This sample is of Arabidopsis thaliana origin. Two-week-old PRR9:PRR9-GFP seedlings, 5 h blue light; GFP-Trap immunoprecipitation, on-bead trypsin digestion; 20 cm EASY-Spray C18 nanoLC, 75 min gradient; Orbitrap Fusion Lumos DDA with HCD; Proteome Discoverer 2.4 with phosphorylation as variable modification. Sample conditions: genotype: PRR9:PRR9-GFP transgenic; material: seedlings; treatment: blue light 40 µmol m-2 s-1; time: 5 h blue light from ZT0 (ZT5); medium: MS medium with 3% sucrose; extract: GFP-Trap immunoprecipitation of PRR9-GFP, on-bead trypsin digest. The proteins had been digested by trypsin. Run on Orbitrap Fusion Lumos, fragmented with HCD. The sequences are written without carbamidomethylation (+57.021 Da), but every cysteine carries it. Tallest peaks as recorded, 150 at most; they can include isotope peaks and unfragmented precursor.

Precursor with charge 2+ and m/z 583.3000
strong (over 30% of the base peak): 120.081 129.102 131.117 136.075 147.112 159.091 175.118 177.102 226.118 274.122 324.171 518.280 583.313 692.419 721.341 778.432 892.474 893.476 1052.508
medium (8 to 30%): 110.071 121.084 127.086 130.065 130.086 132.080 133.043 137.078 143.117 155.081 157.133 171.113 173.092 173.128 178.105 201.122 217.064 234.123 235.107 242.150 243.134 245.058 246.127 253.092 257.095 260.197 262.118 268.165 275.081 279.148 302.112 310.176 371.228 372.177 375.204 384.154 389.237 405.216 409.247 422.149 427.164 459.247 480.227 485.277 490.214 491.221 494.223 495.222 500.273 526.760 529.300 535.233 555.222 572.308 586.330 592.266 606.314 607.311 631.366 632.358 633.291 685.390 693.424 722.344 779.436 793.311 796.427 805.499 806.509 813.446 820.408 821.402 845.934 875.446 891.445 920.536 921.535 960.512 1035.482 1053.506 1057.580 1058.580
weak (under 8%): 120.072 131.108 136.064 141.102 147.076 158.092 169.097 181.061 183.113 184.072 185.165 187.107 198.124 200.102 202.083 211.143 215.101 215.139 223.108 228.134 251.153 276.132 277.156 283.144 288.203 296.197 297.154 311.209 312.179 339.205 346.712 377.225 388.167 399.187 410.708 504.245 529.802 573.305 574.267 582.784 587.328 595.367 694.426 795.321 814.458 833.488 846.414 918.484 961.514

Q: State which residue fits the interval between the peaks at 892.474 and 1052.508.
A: Measured gap 160.034 versus residue mass 160.031: a match to cysteine (C) with carbamidomethylation.

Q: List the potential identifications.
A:
  LCNFLEELK (almost certain, 99%)

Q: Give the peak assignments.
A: y7 = 892.474; Imm-F = 120.081; b2 = 274.122; y8 = 1052.508; y1-H2O = 129.102; y7+i = 893.476; y4 = 518.280; y6 = 778.432; y1 = 147.112; y5 = 631.366; y2 = 260.197; a2 = 246.127; y8+i = 1053.506; int. CNF = 422.149; y3-H2O = 371.228; int. NFL = 375.204; y7-NH3 = 875.446; y1-NH3 = 130.086; y3 = 389.237; int. LEE = 372.177; Imm-C(cam) = 133.043; y6+i = 779.436; y8-NH3 = 1035.482; y8²⁺ = 526.760; b4 = 535.233; Imm-F+i = 121.084; y4-H2O = 500.273; b3 = 388.167; int. NFLE = 504.245

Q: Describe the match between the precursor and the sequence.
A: +0.5 ppm, based on a calculated m/z of 583.2997.